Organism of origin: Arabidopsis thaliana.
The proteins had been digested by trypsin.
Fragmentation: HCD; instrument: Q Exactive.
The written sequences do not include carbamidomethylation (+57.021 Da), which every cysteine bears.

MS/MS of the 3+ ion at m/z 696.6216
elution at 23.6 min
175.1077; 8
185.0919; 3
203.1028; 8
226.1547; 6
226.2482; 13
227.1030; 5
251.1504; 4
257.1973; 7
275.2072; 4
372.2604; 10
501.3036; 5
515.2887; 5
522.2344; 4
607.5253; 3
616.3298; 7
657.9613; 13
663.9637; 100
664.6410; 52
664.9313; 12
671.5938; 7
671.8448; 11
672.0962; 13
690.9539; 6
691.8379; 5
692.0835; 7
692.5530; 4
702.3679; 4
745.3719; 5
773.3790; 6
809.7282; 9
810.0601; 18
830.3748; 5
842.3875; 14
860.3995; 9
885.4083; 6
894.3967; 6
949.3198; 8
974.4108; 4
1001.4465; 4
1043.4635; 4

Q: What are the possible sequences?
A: TTEKEIS[Phospho]DDEDEDEPKK
Estimated probability: 0.99

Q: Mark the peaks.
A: y2 +KK at 275.21, y3 +P at 372.26, y4 +E at 501.30, y5 +D at 616.33, y6 +E at 745.37, y7 +D at 860.40, b2 +TT at 203.10, b6 at 702.37, y2-H2O at 257.20, y7-H2O at 842.39, y15-H3PO4++ at 894.40, b2-H2O at 185.09, b9-H3PO4 at 1001.45, a2 at 175.11, precursor-H3PO4+++ at 663.96, precursor-NH3+++ at 690.95, internal PK at 226.15, internal EP at 227.10

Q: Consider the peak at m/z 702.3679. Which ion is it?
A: m/z 702.3679 is assigned as b6, that is, the first 6 residues (TTEKEI), charge 1+.